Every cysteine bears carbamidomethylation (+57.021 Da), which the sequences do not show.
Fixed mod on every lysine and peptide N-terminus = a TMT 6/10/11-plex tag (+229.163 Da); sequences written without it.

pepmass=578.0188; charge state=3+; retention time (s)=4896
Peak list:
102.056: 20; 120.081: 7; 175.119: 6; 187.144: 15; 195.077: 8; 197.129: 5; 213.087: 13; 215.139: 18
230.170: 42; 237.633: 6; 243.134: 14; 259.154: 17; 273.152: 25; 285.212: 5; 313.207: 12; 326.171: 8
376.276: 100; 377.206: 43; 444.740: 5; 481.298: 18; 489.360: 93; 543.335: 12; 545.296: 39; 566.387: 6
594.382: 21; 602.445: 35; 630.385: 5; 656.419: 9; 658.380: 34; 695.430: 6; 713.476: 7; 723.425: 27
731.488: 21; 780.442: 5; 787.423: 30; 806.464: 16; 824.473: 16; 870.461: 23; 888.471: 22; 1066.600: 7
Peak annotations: 102.056 -> immonium E, 187.144 -> int(TL-CO), 197.129 -> int(TL-H2O), 215.139 -> int(TL), 230.170 -> whole tag, 243.134 -> int(LE), 376.276 -> y1, 377.206 -> b1, 481.298 -> b3-CH4SO, 489.360 -> y2, 545.296 -> b3, 594.382 -> y8^2, 602.445 -> y3, 630.385 -> a4, 658.380 -> b4, 713.476 -> y4-H2O, 723.425 -> b5-CH4SO, 731.488 -> y4, 787.423 -> b5, 824.473 -> b6-CH4SO, 870.461 -> b6-H2O, 888.471 -> b6, 1066.600 -> b8-CH4SO
Best candidate: M[Oxidation]PALETLEILK
Probability correct: 99%
PTMs: oxidation on M1
Formula: C73[13C]8H140N14[15N]2O22S
Bond coverage: 9 of 10
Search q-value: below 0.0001
Protein's organism: Mus musculus
Precursor neutral mass: 1731.035 Da
Residues the ladder does not order: P2-A3

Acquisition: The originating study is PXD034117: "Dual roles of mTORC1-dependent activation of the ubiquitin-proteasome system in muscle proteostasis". The sample under study is from Mus musculus. Sample details: material: skeletal muscle. The digesting enzyme was trypsin. Instrument used: Q Exactive HF.